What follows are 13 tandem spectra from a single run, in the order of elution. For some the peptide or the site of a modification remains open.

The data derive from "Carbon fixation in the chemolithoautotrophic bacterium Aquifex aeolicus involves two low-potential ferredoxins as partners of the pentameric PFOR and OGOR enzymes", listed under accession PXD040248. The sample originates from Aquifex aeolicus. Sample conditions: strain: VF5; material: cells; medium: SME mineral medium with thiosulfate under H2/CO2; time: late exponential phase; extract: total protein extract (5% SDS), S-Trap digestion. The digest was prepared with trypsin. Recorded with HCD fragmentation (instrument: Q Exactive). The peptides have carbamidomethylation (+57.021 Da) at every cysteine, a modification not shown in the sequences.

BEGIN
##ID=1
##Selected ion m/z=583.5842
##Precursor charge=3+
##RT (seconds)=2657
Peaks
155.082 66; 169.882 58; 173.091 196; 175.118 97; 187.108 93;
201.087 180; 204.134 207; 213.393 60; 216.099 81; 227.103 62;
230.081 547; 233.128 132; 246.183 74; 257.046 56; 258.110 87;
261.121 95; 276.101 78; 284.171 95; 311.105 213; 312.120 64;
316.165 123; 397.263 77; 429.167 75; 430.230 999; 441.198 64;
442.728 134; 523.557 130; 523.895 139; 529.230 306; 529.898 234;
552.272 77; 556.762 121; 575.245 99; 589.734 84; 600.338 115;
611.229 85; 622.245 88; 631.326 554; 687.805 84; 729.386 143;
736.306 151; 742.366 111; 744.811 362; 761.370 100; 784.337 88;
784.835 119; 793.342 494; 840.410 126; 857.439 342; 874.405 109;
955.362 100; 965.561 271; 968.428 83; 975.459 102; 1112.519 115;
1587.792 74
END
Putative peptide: YPDCTHTNEPGCAVK
ID confidence: very strong
Labelled peaks:
246.183 y(2)
631.326 y(6)
316.165 y(6)²⁺
874.405 y(8)
975.459 y(9)
1112.519 y(10)
556.762 y(10)²⁺
744.811 y(13)²⁺
793.342 y(14)²⁺
529.230 y(14)³⁺
261.121 b(2)
742.366 y(7)-H2O
736.306 y(13)-NH3²⁺
784.337 y(14)-H2O²⁺
784.835 y(14)-NH3²⁺
429.167 b(7)-H2O²⁺
233.128 a(2)
611.229 internal PDCTH

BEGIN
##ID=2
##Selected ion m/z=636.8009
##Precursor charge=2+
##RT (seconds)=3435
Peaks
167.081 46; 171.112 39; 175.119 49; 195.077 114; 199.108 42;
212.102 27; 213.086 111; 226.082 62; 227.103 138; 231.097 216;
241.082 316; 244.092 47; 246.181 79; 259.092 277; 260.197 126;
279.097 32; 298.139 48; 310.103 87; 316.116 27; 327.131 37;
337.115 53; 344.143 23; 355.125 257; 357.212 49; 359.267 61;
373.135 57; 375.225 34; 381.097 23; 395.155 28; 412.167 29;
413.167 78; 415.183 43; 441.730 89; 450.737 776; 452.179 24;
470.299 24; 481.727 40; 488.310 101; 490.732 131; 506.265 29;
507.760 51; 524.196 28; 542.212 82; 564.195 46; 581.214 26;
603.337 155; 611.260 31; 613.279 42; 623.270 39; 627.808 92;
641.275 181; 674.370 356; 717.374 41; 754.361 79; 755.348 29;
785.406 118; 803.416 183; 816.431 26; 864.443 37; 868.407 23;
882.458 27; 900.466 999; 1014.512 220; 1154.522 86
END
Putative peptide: EENPEADEVIK
ID confidence: very strong
Labelled peaks:
260.197 y(2)
359.267 y(3)
488.310 y(4)
603.337 y(5)
674.370 y(6)
803.416 y(7)
900.466 y(8)
450.737 y(8)²⁺
1014.512 y(9)
507.760 y(9)²⁺
259.092 b(2)
373.135 b(3)
470.299 y(4)-H2O
785.406 y(7)-H2O
882.458 y(8)-H2O
441.730 y(8)-H2O²⁺
241.082 b(2)-H2O
355.125 b(3)-H2O
452.179 b(4)-H2O
581.214 b(5)-H2O
231.097 a(2)
199.108 internal PE-CO
212.102 internal NP
226.082 internal EN-H2O
227.103 internal PE
244.092 internal EN
298.139 internal PEA
316.116 internal EAD
344.143 internal DEV
413.167 internal PEAD
415.183 internal ADEV
542.212 internal PEADE
641.275 internal PEADEV

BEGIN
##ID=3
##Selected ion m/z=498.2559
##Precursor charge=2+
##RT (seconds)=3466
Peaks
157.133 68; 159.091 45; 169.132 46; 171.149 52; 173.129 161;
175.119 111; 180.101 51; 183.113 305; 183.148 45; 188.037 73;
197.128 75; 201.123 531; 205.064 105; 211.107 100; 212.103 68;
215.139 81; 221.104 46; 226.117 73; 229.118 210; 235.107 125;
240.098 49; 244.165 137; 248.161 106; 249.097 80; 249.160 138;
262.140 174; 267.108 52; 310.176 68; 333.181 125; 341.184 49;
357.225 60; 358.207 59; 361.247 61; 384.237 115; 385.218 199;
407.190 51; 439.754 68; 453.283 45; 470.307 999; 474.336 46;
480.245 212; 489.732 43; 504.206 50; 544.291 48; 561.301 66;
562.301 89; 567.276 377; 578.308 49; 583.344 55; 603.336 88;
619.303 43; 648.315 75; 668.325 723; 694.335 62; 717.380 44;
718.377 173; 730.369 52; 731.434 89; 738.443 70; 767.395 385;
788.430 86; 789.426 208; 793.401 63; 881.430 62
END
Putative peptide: EVVTSFADK
ID confidence: very strong
Labelled peaks:
262.140 y(2)
333.181 y(3)
480.245 y(4)
567.276 y(5)
668.325 y(6)
767.395 y(7)
229.118 b(2)
211.107 b(2)-H2O
310.176 b(3)-H2O
201.123 a(2)
407.190 internal TSFA

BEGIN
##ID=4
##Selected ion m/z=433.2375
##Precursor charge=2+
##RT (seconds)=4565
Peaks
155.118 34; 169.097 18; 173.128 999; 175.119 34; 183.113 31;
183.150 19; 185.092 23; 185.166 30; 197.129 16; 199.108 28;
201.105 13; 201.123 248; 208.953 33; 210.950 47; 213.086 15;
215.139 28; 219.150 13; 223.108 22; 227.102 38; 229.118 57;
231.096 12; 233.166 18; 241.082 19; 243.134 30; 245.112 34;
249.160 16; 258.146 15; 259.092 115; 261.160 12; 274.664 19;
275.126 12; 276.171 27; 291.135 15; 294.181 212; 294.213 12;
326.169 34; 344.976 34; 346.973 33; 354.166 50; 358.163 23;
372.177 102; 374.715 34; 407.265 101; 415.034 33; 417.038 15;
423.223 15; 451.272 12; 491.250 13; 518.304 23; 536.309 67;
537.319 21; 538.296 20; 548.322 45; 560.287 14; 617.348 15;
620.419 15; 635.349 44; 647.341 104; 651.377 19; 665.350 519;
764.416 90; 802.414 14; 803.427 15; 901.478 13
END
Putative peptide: TVEELFK
ID confidence: very strong
Labelled peaks:
294.181 y(2)
407.265 y(3)
536.309 y(4)
665.350 y(5)
764.416 y(6)
201.123 b(2)
276.171 y(2)-H2O
647.341 y(5)-H2O
183.113 b(2)-H2O
173.128 a(2)
215.139 internal EL-CO
229.118 internal VE
231.096 internal EE-CO
233.166 internal LF-CO
241.082 internal EE-H2O
243.134 internal EL
259.092 internal EE
261.160 internal LF
354.166 internal EEL-H2O
358.163 internal VEE
372.177 internal EEL

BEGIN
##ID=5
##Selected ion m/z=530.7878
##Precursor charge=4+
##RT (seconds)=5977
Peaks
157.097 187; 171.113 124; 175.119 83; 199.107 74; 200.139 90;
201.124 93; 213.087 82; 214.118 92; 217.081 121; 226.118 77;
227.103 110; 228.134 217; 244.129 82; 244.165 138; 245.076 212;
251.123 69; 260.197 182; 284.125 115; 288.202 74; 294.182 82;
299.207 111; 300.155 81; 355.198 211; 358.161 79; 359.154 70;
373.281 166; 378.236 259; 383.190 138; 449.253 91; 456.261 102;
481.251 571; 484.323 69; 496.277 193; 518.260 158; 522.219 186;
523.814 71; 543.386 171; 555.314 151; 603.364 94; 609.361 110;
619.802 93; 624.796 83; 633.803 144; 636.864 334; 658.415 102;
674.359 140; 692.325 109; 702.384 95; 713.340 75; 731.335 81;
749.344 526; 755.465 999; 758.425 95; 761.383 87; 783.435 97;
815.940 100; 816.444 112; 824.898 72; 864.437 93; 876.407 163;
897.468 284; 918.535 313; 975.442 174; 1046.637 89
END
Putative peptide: VGGIYDKDPEKYPDAVLIK
ID confidence: very strong
Labelled peaks:
260.197 y(2)
373.281 y(3)
543.386 y(5)
658.415 y(6)
755.465 y(7)
378.236 y(7)²⁺
918.535 y(8)
523.814 y(9)²⁺
636.864 y(11)²⁺
758.425 y(13)²⁺
815.940 y(14)²⁺
897.468 y(15)²⁺
674.359 y(18)³⁺
157.097 b(2)
214.118 b(3)
824.898 b(15)²⁺
228.134 internal GGI
284.125 internal PDA
355.198 internal PEK
359.154 internal DKD
383.190 internal PDAV
496.277 internal PDAVL
518.260 internal PEKY
522.219 internal YDKD
609.361 internal PDAVLI
816.444 y(14)²⁺ isotope

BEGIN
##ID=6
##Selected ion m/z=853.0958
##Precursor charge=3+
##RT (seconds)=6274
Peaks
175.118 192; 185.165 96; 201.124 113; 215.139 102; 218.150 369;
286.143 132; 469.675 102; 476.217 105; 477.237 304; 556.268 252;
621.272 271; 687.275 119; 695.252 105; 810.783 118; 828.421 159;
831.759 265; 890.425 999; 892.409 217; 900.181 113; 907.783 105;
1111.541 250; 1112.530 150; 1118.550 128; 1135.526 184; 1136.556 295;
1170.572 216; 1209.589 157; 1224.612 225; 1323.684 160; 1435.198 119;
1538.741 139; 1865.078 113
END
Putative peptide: ERPEIVEEELVVDKPM[+15.9949]SVEDAK
ID confidence: strong
Labelled peaks:
218.150 y(2)
892.409 y(8)
1135.526 y(10)
1136.556 y(20)²⁺
1111.541 b(9)
556.268 b(9)²⁺
1224.612 b(10)
1323.684 b(11)
1170.572 b(20)²⁺
201.124 y(2)-NH3
831.759 parent-CH4SO³⁺

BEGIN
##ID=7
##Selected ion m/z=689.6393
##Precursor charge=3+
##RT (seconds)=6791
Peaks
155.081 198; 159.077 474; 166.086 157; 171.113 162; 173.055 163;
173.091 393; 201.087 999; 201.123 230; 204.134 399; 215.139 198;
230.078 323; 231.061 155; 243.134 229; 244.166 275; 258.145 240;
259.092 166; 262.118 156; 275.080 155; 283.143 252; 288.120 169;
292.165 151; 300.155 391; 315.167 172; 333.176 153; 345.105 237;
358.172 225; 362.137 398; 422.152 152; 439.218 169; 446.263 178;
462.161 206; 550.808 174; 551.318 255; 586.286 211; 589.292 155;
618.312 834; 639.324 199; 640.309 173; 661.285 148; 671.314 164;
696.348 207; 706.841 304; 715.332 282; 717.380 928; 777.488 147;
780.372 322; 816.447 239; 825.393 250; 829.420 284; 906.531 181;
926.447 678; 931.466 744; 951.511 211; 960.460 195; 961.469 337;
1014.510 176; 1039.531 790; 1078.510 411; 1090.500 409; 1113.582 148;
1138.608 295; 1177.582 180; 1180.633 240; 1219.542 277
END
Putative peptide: GGDDYFNCVLTEEEYKK
ID confidence: very strong
Labelled peaks:
696.348 y(5)
825.393 y(6)
926.447 y(7)
1039.531 y(8)
1138.608 y(9)
706.841 y(11)²⁺
780.372 y(12)²⁺
230.078 b(3)
345.105 b(4)
Likely co-fragmented peptide: AEVM[+15.9949]DVVGDIEGK, 2+, precursor 689.33. Ions: b(2) 201.087, y(2) 204.134, b(3) 300.155, y(3) 333.176, y(4) 446.263, y(6) 618.312, b(6) 661.285, y(7) 717.380, y(8) 816.447, y(10) 1078.510, y(11) 1177.582

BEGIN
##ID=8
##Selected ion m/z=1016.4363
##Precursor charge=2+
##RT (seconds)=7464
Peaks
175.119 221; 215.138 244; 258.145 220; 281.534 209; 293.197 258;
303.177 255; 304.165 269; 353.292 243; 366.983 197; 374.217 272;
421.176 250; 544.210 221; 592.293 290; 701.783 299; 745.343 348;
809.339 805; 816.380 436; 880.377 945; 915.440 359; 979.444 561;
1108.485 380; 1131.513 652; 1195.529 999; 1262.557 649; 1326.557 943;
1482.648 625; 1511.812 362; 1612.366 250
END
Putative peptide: GESEFGVMSEVAGCAM[+15.9949]AGAR
ID confidence: very strong
Labelled peaks:
175.119 y(1)
303.177 y(3)
374.217 y(4)
592.293 y(6)
809.339 y(8)
880.377 y(9)
979.444 y(10)
1108.485 y(11)
1195.529 y(12)
1326.557 y(13)
1482.648 y(15)
745.343 y(8)-CH4SO
816.380 y(9)-CH4SO
915.440 y(10)-CH4SO
1131.513 y(12)-CH4SO
1262.557 y(13)-CH4SO
304.165 internal FGV

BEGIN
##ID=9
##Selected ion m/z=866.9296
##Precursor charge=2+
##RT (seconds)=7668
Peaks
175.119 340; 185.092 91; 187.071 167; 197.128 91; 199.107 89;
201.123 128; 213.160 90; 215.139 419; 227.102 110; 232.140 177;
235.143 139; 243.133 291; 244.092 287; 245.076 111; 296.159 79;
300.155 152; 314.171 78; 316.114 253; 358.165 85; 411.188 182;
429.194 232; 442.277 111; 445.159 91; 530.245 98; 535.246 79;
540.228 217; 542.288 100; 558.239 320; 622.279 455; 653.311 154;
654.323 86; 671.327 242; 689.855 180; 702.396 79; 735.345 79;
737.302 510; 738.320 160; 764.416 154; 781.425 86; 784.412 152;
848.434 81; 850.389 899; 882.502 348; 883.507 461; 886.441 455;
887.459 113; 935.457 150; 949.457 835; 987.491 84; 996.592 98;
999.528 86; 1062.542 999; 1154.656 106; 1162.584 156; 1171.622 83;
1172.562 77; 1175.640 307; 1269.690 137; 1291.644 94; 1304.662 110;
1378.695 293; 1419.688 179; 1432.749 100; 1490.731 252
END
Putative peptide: EIADEILVIDSGSTDR
ID confidence: very strong
Labelled peaks:
175.119 y(1)
535.246 y(5)
622.279 y(6)
737.302 y(7)
850.389 y(8)
949.457 y(9)
1062.542 y(10)
1175.640 y(11)
1304.662 y(12)
1419.688 y(13)
1490.731 y(14)
243.133 b(2)
314.171 b(3)
429.194 b(4)
558.239 b(5)
671.327 b(6)
784.412 b(7)
296.159 b(3)-H2O
411.188 b(4)-H2O
540.228 b(5)-H2O
653.311 b(6)-H2O
215.139 a(2)
530.245 a(5)
187.071 internal AD
213.160 internal LV
245.076 internal DE
300.155 internal IAD
316.114 internal ADE

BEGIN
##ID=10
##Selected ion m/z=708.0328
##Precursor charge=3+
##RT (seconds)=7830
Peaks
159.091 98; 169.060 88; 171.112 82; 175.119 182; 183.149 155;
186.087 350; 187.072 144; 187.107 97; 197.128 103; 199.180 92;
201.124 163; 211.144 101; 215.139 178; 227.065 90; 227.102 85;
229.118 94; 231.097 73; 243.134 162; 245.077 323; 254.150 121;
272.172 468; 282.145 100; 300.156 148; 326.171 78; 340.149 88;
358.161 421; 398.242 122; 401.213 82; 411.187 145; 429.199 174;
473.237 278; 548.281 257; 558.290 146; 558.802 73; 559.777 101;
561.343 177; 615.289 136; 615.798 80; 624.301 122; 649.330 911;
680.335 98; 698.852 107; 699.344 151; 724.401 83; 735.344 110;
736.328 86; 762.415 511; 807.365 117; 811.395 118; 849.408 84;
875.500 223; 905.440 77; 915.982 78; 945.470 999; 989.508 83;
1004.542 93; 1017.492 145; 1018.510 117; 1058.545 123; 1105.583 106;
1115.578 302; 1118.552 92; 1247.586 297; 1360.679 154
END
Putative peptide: GAYTEREPLTELITFEPR
ID confidence: very strong
Labelled peaks:
175.119 y(1)
272.172 y(2)
401.213 y(3)
548.281 y(4)
649.330 y(5)
762.415 y(6)
875.500 y(7)
1004.542 y(8)
1105.583 y(9)
915.982 y(15)²⁺
807.365 b(7)
1017.492 b(9)
1118.552 b(10)
559.777 b(10)²⁺
1247.586 b(11)
624.301 b(11)²⁺
1360.679 b(12)
615.289 b(11)-H2O²⁺
989.508 a(9)

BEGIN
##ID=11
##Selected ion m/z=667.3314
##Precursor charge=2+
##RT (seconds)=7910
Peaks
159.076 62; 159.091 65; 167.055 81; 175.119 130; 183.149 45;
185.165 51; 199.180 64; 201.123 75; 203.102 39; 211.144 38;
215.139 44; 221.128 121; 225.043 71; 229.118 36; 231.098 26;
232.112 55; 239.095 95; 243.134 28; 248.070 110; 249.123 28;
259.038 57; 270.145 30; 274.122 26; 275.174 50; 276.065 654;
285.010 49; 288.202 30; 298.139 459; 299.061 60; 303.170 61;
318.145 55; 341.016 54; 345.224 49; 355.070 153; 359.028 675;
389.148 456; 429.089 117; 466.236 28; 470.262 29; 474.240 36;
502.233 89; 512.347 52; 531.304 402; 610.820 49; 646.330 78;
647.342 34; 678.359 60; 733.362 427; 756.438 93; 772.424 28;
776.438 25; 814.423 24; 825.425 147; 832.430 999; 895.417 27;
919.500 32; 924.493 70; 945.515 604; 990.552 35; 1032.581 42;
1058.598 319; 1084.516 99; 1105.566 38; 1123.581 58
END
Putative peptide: DCLIVSDWGLR
ID confidence: very strong
Labelled peaks:
175.119 y(1)
288.202 y(2)
345.224 y(3)
531.304 y(4)
646.330 y(5)
733.362 y(6)
832.430 y(7)
945.515 y(8)
1058.598 y(9)
276.065 b(2)
389.148 b(3)
502.233 b(4)
814.423 y(7)-H2O
248.070 a(2)
474.240 a(4)
274.122 internal CL
159.091 immonium W

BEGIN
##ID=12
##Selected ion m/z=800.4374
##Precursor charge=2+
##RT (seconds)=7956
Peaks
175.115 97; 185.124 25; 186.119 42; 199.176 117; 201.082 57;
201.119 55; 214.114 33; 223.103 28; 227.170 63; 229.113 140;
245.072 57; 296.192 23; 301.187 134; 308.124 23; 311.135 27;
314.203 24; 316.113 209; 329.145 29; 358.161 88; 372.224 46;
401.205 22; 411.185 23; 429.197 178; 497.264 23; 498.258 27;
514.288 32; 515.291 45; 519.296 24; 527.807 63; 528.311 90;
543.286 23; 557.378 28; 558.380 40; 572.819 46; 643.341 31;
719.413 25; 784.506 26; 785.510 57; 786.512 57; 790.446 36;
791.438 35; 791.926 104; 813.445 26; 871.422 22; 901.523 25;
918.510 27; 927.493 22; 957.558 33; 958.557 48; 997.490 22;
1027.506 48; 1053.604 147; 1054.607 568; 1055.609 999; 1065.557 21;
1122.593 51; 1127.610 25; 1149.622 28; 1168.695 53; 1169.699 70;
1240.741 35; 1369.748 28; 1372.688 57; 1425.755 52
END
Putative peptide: NVLESIIREEIER
ID confidence: weak
Lower-ranked matches: IISYGFQASLFAPGK isolated at M+1, very weak
Different peptides fit this precursor.
Labelled peaks (top candidate):
543.286 b(5)
1054.607 b(9)
527.807 b(9)²⁺
1369.748 y(11)-NH3
519.296 b(9)-NH3²⁺
515.291 a(5)

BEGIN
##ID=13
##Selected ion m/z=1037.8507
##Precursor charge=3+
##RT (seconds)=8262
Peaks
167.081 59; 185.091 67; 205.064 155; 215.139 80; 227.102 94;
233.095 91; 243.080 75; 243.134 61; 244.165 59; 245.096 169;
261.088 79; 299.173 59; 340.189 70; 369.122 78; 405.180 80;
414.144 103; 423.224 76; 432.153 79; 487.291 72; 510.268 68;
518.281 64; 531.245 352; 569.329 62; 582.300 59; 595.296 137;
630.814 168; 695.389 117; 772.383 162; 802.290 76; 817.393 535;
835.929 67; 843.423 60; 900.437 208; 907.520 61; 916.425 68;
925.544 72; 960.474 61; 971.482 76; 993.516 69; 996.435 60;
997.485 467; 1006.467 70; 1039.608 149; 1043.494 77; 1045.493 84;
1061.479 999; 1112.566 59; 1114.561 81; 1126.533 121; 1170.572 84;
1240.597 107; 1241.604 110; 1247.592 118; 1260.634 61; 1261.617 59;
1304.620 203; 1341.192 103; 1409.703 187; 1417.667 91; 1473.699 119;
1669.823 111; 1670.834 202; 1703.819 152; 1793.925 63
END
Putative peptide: EMGNPWLNAIKPELTIGSVPM[+15.9949]PSDEEIK
ID confidence: strong
Labelled peaks:
518.281 y(4)
817.393 y(7)
1061.479 y(9)
531.245 y(9)²⁺
1247.592 y(11)
1304.620 y(12)
1417.667 y(13)
993.516 y(18)²⁺
261.088 b(2)
432.153 b(4)
1126.533 b(10)
997.485 y(9)-CH4SO
1240.597 y(12)-CH4SO
1793.925 y(17)-CH4SO
243.080 b(2)-H2O
414.144 b(4)-H2O
996.435 b(9)-NH3
233.095 a(2)
299.173 internal LNA
340.189 internal PEL
582.300 internal PWLNA
695.389 internal PWLNAI
1241.604 y(12)-CH4SO isotope